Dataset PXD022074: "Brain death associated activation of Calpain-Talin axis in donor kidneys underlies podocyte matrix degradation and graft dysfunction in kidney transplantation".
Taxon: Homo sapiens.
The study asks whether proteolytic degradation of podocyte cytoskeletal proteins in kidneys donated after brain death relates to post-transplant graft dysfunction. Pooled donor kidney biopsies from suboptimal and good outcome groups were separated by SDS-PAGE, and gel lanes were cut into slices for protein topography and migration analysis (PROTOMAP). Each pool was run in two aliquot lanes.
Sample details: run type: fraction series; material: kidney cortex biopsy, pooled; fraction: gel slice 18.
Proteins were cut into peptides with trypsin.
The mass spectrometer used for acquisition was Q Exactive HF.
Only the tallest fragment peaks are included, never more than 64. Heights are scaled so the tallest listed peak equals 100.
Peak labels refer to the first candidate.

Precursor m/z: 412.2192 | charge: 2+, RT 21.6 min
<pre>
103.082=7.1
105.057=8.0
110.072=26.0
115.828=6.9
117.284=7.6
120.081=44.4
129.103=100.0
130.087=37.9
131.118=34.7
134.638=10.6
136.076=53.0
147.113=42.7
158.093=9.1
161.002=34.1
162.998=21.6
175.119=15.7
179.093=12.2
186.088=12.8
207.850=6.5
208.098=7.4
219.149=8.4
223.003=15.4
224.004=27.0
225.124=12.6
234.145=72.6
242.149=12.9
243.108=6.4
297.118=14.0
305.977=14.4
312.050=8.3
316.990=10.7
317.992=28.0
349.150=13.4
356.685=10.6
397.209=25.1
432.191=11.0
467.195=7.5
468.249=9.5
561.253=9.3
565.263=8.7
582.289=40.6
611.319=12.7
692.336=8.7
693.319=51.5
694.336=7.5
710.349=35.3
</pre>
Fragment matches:
y1-H2O 129.103
y1-NH3 130.087
imm Y 136.076
y1 147.113
int NA-CO 158.093
int NA 186.088
b2-NH3 225.124
y2 234.145
b2 242.149
int QN 243.108
int NAY 349.150
y3 397.209
y4 468.249
y5-NH3 565.263
y5 582.289
y6-H2O 692.336
y6-NH3 693.319
y6 710.349
Top hit: IQNAYSK (confidence 0.99)
Modifications: none; Elemental formula: C36H58N10O12; Theoretical neutral mass: 822.4236 Da; Backbone bonds with an ion: 6 of 6; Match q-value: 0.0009; Protein's organism: Homo sapiens; Observed mass: 822.424 Da